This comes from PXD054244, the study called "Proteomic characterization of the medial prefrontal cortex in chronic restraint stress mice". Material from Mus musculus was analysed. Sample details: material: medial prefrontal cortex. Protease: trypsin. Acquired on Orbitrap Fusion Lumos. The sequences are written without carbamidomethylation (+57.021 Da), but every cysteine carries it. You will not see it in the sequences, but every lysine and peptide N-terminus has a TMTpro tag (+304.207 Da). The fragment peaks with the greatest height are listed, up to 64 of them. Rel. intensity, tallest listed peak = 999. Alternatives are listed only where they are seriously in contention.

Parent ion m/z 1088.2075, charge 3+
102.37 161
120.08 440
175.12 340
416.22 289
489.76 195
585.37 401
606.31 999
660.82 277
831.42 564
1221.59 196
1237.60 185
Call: GEDPQFDQVISSMSSLSEYCLPSILR
Est. probability: 60%
Neutral mass: 3261.601 Da
Fragment ions:
| m/z | ion |
|---|---|
| 175.12 | y1 |
| 585.37 | y5 |
| 606.31 | b3 |
| 831.42 | b5 |
| 120.08 | imm F |